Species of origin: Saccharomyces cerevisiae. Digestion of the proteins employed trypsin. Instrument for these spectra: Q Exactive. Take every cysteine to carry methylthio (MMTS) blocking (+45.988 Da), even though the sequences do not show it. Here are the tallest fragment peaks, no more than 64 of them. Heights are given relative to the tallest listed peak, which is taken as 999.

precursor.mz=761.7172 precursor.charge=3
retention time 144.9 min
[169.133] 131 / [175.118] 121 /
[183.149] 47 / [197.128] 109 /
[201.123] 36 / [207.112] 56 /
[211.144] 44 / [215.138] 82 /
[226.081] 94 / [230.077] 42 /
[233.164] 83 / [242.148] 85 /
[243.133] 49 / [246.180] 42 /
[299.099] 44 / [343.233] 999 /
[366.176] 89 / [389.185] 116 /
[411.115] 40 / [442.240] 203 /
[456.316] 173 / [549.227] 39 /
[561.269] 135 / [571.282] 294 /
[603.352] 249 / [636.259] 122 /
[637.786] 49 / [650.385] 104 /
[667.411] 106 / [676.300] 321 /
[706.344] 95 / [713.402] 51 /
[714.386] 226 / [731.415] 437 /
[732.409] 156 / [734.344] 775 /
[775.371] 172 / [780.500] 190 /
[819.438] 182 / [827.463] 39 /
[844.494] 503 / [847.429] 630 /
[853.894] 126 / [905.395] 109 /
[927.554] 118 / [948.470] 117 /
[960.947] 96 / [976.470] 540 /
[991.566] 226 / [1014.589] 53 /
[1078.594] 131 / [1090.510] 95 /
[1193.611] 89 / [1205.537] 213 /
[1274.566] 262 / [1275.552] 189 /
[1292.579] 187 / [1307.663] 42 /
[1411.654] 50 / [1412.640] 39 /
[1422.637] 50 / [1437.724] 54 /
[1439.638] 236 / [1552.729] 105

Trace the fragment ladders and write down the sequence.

Precursor (3+) at m/z 761.7172: neutral mass 2282.130 Da.

Reading the y ions from the C-terminus, with water plus a proton (19.018) as the start:
y2 246.180: +227.162 = possibly K + V
y3 343.233: +97.053 = P
y4 456.316: +113.083 = L/I
y5 603.352: +147.036 = M(+15.99)
y6 731.415: +128.063 = Q
y7 844.494: +113.079 = L/I
y8 991.566: +147.072 = F
y9 1078.594: +87.028 = S
y10 1193.611: +115.017 = D
y11 1307.663: +114.052 = N
Gap from the last y ion to MH+: 975.47 = residues left unassigned

The b ladder begins at 1.007 (a proton) and is read from the N-terminus:
b ion 442.240: +441.233 = residues left unassigned
b ion 571.282: +129.042 = E
b ion 734.344: +163.062 = Y
b ion 847.429: +113.085 = L/I
b ion 976.470: +129.041 = E
b ion 1090.510: +114.040 = N
b ion 1205.537: +115.027 = D
b ion 1292.579: +87.042 = S
b ion 1439.638: +147.059 = F
b ion 1552.729: +113.091 = L/I

These singly charged ions give only part of the sequence: {441.233}EYLENDSFLQM(ox)LP{227.162}. L stands for leucine or isoleucine, which have the same mass.

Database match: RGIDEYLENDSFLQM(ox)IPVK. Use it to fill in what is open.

Gap 441.233 -> RGID (441.234)
Gap 227.162 -> VK (227.163)
Total: 2282.125 Da calculated, 2282.130 Da from the precursor.

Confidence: almost certain, 99%
Annotated peaks:
169.133 → int. PV-CO
183.149 → int. IP-CO
197.128 → int. PV
211.144 → int. IP
215.138 → int. LE-CO
230.077 → int. ND
242.148 → int. LQ
243.133 → int. LE
246.180 → y(2)
343.233 → y(3)
389.185 → int. LQM(ox)
442.240 → b(4)
456.316 → y(4)
571.282 → b(5)
603.352 → y(5)
637.786 → b(11)-H2O++
667.411 → y(6)-CH4SO
714.386 → y(6)-NH3
731.415 → y(6)
734.344 → b(6)
780.500 → y(7)-CH4SO
819.438 → a(7)
827.463 → y(7)-NH3
844.494 → y(7)
847.429 → b(7)
948.470 → a(8)
976.470 → b(8)
991.566 → y(8)
1014.589 → y(9)-CH4SO
1078.594 → y(9)
1090.510 → b(9)
1193.611 → y(10)
1205.537 → b(10)
1274.566 → b(11)-H2O
1275.552 → b(11)-NH3
1292.579 → b(11)
1307.663 → y(11)
1411.654 → a(12)
1439.638 → b(12)
1552.729 → b(13)